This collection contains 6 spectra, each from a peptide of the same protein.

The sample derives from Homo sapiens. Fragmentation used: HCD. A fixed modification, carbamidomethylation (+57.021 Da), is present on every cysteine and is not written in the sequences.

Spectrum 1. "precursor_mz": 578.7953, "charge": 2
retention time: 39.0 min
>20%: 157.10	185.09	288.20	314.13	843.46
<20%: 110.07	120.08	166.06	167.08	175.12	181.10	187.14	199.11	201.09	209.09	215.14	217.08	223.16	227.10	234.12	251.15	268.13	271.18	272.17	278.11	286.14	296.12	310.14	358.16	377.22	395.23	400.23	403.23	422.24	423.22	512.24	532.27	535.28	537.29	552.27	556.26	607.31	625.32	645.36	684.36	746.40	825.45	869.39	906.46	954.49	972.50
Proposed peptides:
#1 SPEPTLEDIR (99%)
Peak annotations: 157.10 = a2, 167.08 = b2-H2O, 175.12 = y1, 181.10 = int(PT-H2O), 185.09 = b2, 187.14 = int(TL-CO), 199.11 = int(PT), 209.09 = int(PE-H2O), 215.14 = int(TL), 227.10 = int(PE), 271.18 = y2-NH3, 286.14 = a3, 288.20 = y2, 296.12 = b3-H2O, 314.13 = b3, 358.16 = int(LED), 403.23 = y3, 422.24 = y7++, 512.24 = b5, 532.27 = y4, 535.28 = y9++, 556.26 = int(PTLED), 607.31 = b6-H2O, 625.32 = b6, 645.36 = y5, 746.40 = y6, 825.45 = y7-H2O, 843.46 = y7, 869.39 = b8, 954.49 = y8-H2O, 972.50 = y8

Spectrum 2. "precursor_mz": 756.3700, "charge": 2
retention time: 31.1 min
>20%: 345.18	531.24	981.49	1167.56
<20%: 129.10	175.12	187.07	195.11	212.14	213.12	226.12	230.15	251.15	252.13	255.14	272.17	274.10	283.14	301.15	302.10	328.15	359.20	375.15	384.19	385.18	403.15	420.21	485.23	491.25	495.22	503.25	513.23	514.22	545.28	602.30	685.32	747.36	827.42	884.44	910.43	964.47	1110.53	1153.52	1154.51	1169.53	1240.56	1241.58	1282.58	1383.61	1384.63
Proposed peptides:
#1 KTDGEPGPQGWSPR (90%)
Peak annotations: 175.12 = y1, 187.07 = int(GE), 212.14 = b2-H2O, 213.12 = b2-NH3, 226.12 = int(PQ), 230.15 = b2, 252.13 = int(PGP), 255.14 = y2-NH3, 272.17 = y2, 274.10 = int(TDG), 283.14 = int(GPQ), 302.10 = int(DGE), 328.15 = b3-NH3, 345.18 = b3, 359.20 = y3, 384.19 = b4-H2O, 403.15 = int(TDGE), 491.25 = y9++, 503.25 = a5, 513.23 = b5-H2O, 531.24 = b5, 545.28 = y4, 602.30 = y5, 685.32 = b7, 747.36 = parent-H2O++, 827.42 = y7, 884.44 = y8, 910.43 = b9, 964.47 = y9-NH3, 981.49 = y9, 1110.53 = y10, 1153.52 = b11, 1167.56 = y11, 1240.56 = b12, 1282.58 = y12

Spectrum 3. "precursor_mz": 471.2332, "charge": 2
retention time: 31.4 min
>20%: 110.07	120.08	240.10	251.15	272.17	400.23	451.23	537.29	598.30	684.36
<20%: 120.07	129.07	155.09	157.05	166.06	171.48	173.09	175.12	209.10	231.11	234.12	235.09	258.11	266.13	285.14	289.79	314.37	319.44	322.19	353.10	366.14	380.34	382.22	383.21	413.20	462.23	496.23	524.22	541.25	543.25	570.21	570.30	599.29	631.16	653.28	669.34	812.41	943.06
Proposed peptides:
#1 EQFHQPR (99%)
Peak annotations: 110.07 = immonium H, 120.08 = immonium F, 175.12 = y1, 240.10 = b2-H2O, 258.11 = b2, 266.13 = int(HQ), 272.17 = y2, 285.14 = int(FH), 382.22 = y3-H2O, 383.21 = y3-NH3, 400.23 = y3, 413.20 = int(QFH), 462.23 = parent-H2O++, 524.22 = b4-H2O, 537.29 = y4, 541.25 = int(QFHQ), 684.36 = y5, 812.41 = y6

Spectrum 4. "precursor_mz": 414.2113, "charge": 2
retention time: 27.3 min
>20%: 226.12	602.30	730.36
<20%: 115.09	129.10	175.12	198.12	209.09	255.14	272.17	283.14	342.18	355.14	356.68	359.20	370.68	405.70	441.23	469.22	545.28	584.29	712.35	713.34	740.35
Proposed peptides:
#1 PQGWSPR (99%)
Peak annotations: 175.12 = y1, 198.12 = a2, 209.09 = b2-NH3, 226.12 = b2, 255.14 = a3, 272.17 = y2, 283.14 = b3, 342.18 = y3-NH3, 356.68 = y6-H2O++, 359.20 = y3, 405.70 = parent-NH3++, 441.23 = a4, 469.22 = b4, 545.28 = y4, 584.29 = y5-H2O, 602.30 = y5, 712.35 = y6-H2O, 713.34 = y6-NH3, 730.36 = y6

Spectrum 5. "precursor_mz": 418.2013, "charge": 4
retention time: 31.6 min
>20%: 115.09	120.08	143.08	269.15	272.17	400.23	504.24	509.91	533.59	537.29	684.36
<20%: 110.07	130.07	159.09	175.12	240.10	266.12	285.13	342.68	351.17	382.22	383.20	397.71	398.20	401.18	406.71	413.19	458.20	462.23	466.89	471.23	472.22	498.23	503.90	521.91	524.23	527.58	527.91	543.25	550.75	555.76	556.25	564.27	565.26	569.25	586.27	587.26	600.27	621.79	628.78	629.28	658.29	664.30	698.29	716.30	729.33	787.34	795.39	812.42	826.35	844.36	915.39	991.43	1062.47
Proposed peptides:
#1 AAERDWEQFHQPR (99%)
Peak annotations: 110.07 = immonium H, 115.09 = a2, 120.08 = immonium F, 143.08 = b2, 159.09 = immonium W, 175.12 = y1, 266.12 = int(HQ), 269.15 = y4++, 272.17 = y2, 285.13 = int(FH), 342.68 = y5++, 382.22 = y3-H2O, 383.20 = y3-NH3, 398.20 = y6-NH3++, 400.23 = y3, 401.18 = int(ERD), 406.71 = y6++, 413.19 = int(QFH), 462.23 = y7-H2O++, 466.89 = y10+++, 471.23 = y7++, 472.22 = int(AERD), 509.91 = y11+++, 533.59 = y12+++, 537.29 = y4, 543.25 = b5, 555.76 = y8-NH3++, 564.27 = y8++, 587.26 = int(ERDW), 621.79 = y9++, 684.36 = y5, 729.33 = b6, 795.39 = y6-NH3, 812.42 = y6

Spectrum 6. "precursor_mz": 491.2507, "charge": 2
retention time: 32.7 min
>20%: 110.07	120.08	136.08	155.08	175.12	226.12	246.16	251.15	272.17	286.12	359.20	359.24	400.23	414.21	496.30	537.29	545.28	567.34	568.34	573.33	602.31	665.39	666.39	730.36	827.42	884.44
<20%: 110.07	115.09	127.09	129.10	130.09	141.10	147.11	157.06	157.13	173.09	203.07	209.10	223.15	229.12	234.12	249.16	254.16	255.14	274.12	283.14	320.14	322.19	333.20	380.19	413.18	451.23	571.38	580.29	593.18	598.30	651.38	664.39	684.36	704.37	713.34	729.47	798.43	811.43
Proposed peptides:
#1 PGPQGWSPR (99%)
Peak annotations: 127.09 = a2, 155.08 = b2, 175.12 = y1, 234.12 = b3-H2O, 254.16 = y2-H2O, 255.14 = y2-NH3, 272.17 = y2, 283.14 = int(GPQ), 359.20 = y3, 380.19 = b4, 414.21 = y7++, 545.28 = y4, 602.31 = y5, 713.34 = y6-NH3, 730.36 = y6, 827.42 = y7, 884.44 = y8

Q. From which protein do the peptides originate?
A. dCTP pyrophosphatase 1 (DCTPP1, Q9H773).

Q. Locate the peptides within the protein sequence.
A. SPEPTLEDIR (26-35), AAERDWEQFHQPR (42-54), EQFHQPR (48-54), KTDGEPGPQGWSPR (74-87), PGPQGWSPR (79-87), PQGWSPR (81-87).

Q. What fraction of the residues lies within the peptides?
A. Residues covered: 37; residues in the protein: 170; coverage: 22%.